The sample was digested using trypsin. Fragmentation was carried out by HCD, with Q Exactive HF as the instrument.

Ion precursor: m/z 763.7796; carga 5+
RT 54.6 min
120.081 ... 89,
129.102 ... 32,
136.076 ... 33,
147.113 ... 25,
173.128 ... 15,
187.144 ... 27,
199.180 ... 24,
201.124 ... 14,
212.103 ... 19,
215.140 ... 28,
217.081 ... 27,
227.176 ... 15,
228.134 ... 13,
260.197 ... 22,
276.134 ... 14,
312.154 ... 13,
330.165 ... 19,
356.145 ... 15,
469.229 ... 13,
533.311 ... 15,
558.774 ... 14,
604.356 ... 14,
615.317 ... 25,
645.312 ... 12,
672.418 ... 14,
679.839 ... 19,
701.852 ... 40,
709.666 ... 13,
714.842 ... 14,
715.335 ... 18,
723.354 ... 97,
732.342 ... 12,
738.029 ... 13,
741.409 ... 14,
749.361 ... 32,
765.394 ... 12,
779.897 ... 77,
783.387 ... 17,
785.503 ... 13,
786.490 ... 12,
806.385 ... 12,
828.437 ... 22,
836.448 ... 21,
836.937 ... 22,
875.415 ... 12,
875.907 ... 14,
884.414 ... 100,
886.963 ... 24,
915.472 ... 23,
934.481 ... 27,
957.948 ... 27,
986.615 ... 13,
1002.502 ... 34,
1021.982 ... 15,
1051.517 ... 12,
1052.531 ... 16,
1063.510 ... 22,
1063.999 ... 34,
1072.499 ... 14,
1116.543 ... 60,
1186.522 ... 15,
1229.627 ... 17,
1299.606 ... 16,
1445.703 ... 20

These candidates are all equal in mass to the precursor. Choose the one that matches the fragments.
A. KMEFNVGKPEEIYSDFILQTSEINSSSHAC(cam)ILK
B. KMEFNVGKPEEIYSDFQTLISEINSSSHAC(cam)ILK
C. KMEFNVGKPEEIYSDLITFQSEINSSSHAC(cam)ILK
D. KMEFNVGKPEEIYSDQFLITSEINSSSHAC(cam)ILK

Result: B, KMEFNVGKPEEIYSDFQTLISEINSSSHAC(cam)ILK.

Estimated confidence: 99%
Assignments: b15++ 884.414; y13++ 723.354; F immonium 120.081; y14++ 779.897; y10+ 1116.543; b12++ 701.852; y9+ 1002.502; b18-NH3++ 1063.999; Y immonium 136.076; b6+ 749.361; y1-H2O+ 129.102; TL internal 215.140; SE internal 217.081; b16++ 957.948; y3++ 187.144; b8+ 934.481; y11++ 615.317; y1+ 147.113; LI-CO internal 199.180; y16++ 886.963; y8+ 915.472; y7+ 828.437; y2+ 260.197; y13+ 1445.703; y12++ 679.839; ISE internal 330.165; b18+++ 715.335; y11+ 1229.627; b13++ 783.387; IS-CO internal 173.128; b17++ 1021.982; PEE internal 356.145; LI internal 227.176; y4+ 533.311; IS internal 201.124; y13-NH3++ 714.842; y6+ 741.409; b15-NH3++ 875.907; FQ internal 276.134; y10++ 558.774; b18++ 1072.499; IN internal 228.134; PEEI internal 469.229; ISE-H2O internal 312.154; b7+ 806.385; b6-NH3+ 732.342; b11++ 645.312; b15-H2O++ 875.415